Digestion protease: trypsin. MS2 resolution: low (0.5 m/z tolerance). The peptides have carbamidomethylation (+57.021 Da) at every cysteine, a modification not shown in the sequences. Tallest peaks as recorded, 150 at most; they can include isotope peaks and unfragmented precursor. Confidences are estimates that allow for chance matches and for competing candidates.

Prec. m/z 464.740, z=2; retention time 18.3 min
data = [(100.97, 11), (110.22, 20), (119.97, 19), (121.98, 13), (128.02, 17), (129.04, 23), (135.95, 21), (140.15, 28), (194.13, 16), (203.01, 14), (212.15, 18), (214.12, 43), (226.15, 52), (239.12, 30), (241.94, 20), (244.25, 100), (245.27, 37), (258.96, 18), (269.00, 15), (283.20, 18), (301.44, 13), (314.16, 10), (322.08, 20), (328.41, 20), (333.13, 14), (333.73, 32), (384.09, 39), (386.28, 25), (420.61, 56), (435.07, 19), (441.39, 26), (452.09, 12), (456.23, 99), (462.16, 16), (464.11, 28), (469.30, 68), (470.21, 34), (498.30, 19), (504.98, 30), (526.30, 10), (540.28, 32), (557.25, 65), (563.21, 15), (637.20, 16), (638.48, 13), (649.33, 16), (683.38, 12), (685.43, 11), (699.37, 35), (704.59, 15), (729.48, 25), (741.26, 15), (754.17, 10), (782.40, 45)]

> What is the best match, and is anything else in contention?
1. QTTEPQPK (95%)

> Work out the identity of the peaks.
129.04 = y1-18; 212.15 = b2-18; 226.15 = y2-18; 244.25 = y2; 314.16 = b3-17; 456.23 = prec-18^2; 469.30 = y4; 540.28 = b5-17; 557.25 = b5; 685.43 = b6; 699.37 = y6; 782.40 = b7

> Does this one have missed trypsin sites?
Zero.

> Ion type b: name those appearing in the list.
b5, b6 and b7.

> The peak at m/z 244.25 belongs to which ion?
At m/z 244.25 the ion is y2, which denotes the last 2 residues (PK), charge 1+.